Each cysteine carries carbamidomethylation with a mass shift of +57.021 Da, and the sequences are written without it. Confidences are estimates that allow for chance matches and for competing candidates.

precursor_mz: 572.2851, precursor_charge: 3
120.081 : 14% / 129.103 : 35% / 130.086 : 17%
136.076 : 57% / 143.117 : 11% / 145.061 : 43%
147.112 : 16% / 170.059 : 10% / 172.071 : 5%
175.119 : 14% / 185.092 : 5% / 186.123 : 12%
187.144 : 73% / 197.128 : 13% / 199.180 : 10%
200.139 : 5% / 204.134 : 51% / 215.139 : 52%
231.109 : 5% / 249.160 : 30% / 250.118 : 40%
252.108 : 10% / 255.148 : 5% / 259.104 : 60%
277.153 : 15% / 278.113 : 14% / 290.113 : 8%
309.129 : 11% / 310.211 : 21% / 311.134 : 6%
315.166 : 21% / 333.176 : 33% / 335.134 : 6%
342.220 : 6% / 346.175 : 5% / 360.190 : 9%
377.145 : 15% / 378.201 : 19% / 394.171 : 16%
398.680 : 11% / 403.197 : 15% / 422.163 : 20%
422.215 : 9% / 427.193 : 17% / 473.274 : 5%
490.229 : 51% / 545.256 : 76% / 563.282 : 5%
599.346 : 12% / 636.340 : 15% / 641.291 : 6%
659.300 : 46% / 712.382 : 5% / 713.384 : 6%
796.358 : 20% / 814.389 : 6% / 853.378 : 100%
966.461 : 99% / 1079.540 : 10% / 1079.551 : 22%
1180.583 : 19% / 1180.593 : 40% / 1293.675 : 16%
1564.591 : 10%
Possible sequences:
1. SGNYITIIGHNPDEGK 0.99
Modifications: none | Formula: C74H115N21O26 | Intensity explained: 80% | Bonds covered: 13 of 15 | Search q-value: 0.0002 | From protein: Uncharacterized protein (BJF96_g1624, A0A444RZD8) | Residues: 130-145 | Residues whose order the peaks leave open: S1-G2, P12-D13
Assigned peaks: y1 147.11 | y2 204.13 | y3 333.18 | y5 545.26 | y6 659.30 | y7 796.36 | y7 2+ 398.68 | y8 853.38 | y8 2+ 427.19 | y9 966.46 | y10 1079.55 | y11 1180.59 | y12 1293.68 | b2 145.06 | b3 259.10 | b4 422.16 | y1-H2O 129.10 | y1-NH3 130.09 | y2-H2O 186.12 | y3-H2O 315.17 | y6-H2O 641.29 | a3 231.11 | a4 394.17 | int(GN) 172.07 | int(IT-CO) 187.14 | int(IT-H2O) 197.13 | int(IT) 215.14 | int(YI-CO) 249.16 | int(NY-CO) 250.12 | int(HN) 252.11 | int(YI) 277.15 | int(NY) 278.11 | int(GHN) 309.13 | int(GNY) 335.13 | int(YIT-H2O) 360.19 | int(YIT) 378.20 | int(IGHN) 422.22 | immonium Y 136.08

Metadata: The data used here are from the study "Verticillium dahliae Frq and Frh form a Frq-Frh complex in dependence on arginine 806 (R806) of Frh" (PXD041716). This sample is of Verticillium dahliae JR2 origin. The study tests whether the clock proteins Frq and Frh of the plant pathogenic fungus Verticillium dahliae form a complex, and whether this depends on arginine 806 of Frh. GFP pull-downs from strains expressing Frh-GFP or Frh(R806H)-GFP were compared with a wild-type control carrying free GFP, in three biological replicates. Sample details: strain: JR2; material: mycelium; medium: simulated xylem medium; time: 2 days; extract: GFP pull-down eluate. For digestion, trypsin was used. Measured on Q Exactive HF. Fragment m/z values are singly charged equivalents where a charge could be assigned, and as recorded otherwise.